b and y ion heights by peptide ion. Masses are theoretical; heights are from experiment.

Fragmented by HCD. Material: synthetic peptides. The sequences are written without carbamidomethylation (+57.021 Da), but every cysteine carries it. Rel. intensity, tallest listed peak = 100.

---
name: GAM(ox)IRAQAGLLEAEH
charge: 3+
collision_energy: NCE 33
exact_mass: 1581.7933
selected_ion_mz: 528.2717
productMz: [129.066,156.077,273.147,276.101,285.119,299.645,308.665,356.156,372.695,408.213,436.724,485.199,493.266,545.286,597.815,598.283,616.324,654.357,711.367,727.875,744.382,768.389,815.419,839.426,872.441,985.525]
intensity: [15,100,2,11,18,9,5,31,7,5,5,38,2,4,11,44,10,21,8,17,15,12,6,7,24,12]
assignment: ["b(2)","y(1)","b(5)²⁺","b(3)","y(2)","y(5)²⁺","b(6)²⁺","y(3)","b(7)²⁺","b(8)²⁺","b(9)²⁺","y(4)","b(10)²⁺","b(5)","y(11)²⁺","y(5)","b(6)","y(12)²⁺","y(6)","y(13)²⁺","b(7)","y(7)","b(8)","y(8)","b(9)","b(10)"]

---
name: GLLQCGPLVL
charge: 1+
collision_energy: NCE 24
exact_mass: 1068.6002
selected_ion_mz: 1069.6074
productMz: [412.255,441.307,498.329,572.286,629.308,658.359,726.360,786.418,839.444,899.502,938.513]
intensity: [2,8,9,8,9,22,3,12,17,7,100]
assignment: ["b(4)","y(4)","y(5)","b(5)","b(6)","y(6)","b(7)","y(7)","b(8)","y(8)","b(9)"]

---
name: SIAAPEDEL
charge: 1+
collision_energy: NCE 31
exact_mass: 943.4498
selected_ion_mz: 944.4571
productMz: [201.123,272.160,343.198,376.171,505.214,602.267,673.304,813.362]
intensity: [9,31,5,3,2,100,14,1]
assignment: ["b(2)","b(3)","b(4)","y(3)","y(4)","y(5)","y(6)","b(8)"]

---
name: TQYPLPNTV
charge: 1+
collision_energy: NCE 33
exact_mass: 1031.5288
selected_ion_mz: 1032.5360
productMz: [219.134,230.114,333.177,393.177,430.230,490.230,543.314,603.314,640.366,803.430]
intensity: [3,53,5,20,100,9,7,3,15,10]
assignment: ["y(2)","b(2)","y(3)","b(3)","y(4)","b(4)","y(5)","b(5)","y(6)","y(7)"]

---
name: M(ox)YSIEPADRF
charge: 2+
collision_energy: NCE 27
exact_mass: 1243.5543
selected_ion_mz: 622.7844
productMz: [166.086,303.156,311.106,322.187,398.138,437.214,508.251,511.222,540.245,605.304,640.265,734.347,847.431,934.463,1097.526]
intensity: [4,4,52,7,22,2,3,4,2,99,10,54,46,100,12]
assignment: ["y(1)","y(5)²⁺","b(2)","y(2)","b(3)","y(3)","y(4)","b(4)","b(9)²⁺","y(5)","b(5)","y(6)","y(7)","y(8)","y(9)"]

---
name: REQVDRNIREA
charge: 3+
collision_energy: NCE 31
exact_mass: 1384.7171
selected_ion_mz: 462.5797
productMz: [286.151,375.199,379.717,392.707,414.210,449.728,488.283,506.270,513.278,550.794,602.326,615.315,628.305]
intensity: [21,13,100,18,58,34,24,19,15,26,31,39,82]
assignment: ["b(2)","y(3)","y(6)²⁺","b(6)²⁺","b(3)","b(7)²⁺","y(4)","b(8)²⁺","b(4)","y(9)²⁺","y(5)","y(10)²⁺","b(5)"]

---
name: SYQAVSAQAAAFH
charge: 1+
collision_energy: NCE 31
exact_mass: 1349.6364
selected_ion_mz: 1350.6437
productMz: [156.077,251.103,303.145,374.182,379.161,445.219,450.198,516.257,549.267,636.299,644.315,707.336,715.352,802.384,835.394,901.453,906.432,972.490,977.469,1048.506,1100.548,1195.574]
intensity: [62,9,45,34,43,59,100,66,57,17,33,19,37,60,20,15,43,12,30,16,6,9]
assignment: ["y(1)","b(2)","y(2)","y(3)","b(3)","y(4)","b(4)","y(5)","b(5)","b(6)","y(6)","b(7)","y(7)","y(8)","b(8)","y(9)","b(9)","y(10)","b(10)","b(11)","y(11)","b(12)"]

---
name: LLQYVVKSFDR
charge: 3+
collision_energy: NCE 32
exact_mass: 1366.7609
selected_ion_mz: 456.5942
productMz: [175.119,219.111,227.175,290.146,326.674,355.234,376.208,425.743,437.214,507.274,524.246,571.304,627.846,652.341,751.410,850.478,1013.541,1141.600]
intensity: [52,3,16,5,14,6,14,12,15,32,89,18,22,93,100,68,48,2]
assignment: ["y(1)","y(3)²⁺","b(2)","y(2)","y(5)²⁺","b(3)","y(6)²⁺","y(7)²⁺","y(3)","y(8)²⁺","y(4)","y(9)²⁺","y(10)²⁺","y(5)","y(6)","y(7)","y(8)","y(9)"]

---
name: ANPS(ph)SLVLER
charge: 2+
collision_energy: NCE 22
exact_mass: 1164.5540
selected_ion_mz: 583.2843
productMz: [186.087,304.162,417.246,490.744,516.314,547.766,980.481]
intensity: [5,1,3,100,2,2,6]
assignment: ["b(2)","y(2)","y(3)","y(8)²⁺","y(4)","y(9)²⁺","y(8)"]

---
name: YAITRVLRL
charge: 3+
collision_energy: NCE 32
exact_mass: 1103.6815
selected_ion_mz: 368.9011
productMz: [132.102,235.108,288.203,328.732,379.256,401.287,435.798,471.316,500.355]
intensity: [3,5,3,2,71,5,43,100,11]
assignment: ["y(1)","b(2)","y(2)","y(5)²⁺","y(6)²⁺","y(3)","y(7)²⁺","y(8)²⁺","y(4)"]